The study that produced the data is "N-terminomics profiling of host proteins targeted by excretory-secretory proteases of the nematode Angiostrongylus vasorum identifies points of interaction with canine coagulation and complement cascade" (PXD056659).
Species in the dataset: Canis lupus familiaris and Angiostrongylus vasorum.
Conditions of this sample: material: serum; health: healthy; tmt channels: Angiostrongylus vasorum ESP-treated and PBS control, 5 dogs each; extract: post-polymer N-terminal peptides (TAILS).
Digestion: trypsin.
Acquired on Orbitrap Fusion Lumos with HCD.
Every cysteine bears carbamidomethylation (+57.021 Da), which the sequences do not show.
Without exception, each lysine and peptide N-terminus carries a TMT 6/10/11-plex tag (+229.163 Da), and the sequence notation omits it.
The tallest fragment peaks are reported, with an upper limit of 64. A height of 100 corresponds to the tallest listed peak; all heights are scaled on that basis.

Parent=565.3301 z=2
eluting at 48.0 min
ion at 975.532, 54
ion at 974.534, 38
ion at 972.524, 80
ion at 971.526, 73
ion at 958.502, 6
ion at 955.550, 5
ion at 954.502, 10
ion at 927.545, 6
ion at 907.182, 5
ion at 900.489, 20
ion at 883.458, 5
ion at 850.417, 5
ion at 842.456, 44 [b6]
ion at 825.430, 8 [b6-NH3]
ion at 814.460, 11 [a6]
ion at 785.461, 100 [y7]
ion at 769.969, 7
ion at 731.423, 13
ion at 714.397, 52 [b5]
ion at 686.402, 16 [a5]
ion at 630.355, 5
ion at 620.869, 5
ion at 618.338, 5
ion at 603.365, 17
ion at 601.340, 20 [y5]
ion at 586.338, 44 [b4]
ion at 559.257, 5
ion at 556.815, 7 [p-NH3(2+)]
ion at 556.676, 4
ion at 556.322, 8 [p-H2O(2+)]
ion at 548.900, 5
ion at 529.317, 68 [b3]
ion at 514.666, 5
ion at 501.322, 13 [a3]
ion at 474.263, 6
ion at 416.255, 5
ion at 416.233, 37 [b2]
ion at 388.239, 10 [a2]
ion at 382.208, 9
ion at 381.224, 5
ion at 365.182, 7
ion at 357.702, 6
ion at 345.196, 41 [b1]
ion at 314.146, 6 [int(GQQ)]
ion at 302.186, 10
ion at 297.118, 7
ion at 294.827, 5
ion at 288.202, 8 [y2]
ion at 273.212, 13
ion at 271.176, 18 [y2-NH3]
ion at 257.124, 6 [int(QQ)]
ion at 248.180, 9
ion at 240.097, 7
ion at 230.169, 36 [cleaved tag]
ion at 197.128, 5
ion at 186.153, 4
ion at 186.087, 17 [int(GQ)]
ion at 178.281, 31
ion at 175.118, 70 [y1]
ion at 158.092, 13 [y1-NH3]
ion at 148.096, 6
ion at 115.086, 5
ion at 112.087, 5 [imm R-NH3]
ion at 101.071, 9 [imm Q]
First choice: DALGQQLR
Probability correct: 99%
PTMs: only the fixed ones; Formula: C45[13C]4H85N14[15N]O15; Cleavages seen: 7 of 7; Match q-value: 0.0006; Neutral mass: 1128.646 Da; Stretches of unproven order: none